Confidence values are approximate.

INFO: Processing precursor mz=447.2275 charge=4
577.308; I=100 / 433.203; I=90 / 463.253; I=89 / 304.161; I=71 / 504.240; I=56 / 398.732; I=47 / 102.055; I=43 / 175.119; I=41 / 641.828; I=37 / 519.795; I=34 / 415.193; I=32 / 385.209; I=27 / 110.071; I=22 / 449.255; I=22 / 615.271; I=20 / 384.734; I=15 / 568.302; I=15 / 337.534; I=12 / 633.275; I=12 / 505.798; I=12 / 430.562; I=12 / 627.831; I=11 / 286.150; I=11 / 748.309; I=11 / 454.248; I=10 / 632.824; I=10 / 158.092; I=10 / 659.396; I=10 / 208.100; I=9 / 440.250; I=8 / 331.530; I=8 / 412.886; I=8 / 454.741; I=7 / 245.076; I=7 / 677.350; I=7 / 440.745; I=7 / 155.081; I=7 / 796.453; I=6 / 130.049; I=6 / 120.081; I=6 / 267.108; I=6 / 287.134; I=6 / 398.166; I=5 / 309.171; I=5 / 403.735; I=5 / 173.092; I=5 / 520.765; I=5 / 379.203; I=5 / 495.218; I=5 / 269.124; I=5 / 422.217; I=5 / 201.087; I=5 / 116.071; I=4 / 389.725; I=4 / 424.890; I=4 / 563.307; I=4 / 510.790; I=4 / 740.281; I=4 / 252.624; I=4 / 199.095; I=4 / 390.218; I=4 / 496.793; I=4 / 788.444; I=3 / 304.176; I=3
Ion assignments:
y1 +R 175.119
y2 +E 304.161
y3 +E 433.203
y4 +A 504.240
y4++ 252.624
y6 +DE 748.309
b2 +FR 304.176
b5 +KVQ 659.396
b6 +H 796.453
b6++ 398.732
b7++ +E 463.253
b7+++ 309.171
b8++ +L 519.795
b9++ +D 577.308
b9+++ 385.209
b10++ +E 641.828
b11++ +A 677.350
y1-NH3 158.092
y2-H2O 286.150
y2-NH3 287.134
y3-H2O 415.193
y3-H2O++ 208.100
y5-H2O 615.271
b6-H2O++ 389.725
b6-NH3++ 390.218
b7-H2O++ 454.248
b7-NH3++ 454.741
b8-H2O++ 510.790
b9-H2O++ 568.302
b10-H2O++ 632.824
EA-CO internal 173.092
EA internal 201.087
DE internal 245.076
HE internal 267.108
HELD internal 495.218
imm(E) 102.055
imm(H) 110.071
imm(F) 120.081
Peptide: FRKVQHELDEAEER [0.99]
Theoretical neutral mass: 1784.8806 Da; Precursor mass error: +0.2 ppm; Explained intensity: 82%; Backbone bonds with an ion: 10 of 13; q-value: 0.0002; Order not shown by the fragments: F1-R2, K3-Q5

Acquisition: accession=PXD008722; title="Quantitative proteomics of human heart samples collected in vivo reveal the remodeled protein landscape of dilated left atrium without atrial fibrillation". Organism: Homo sapiens. Digestion protease: trypsin. MS2 spectra: HCD, acquired on Q Exactive.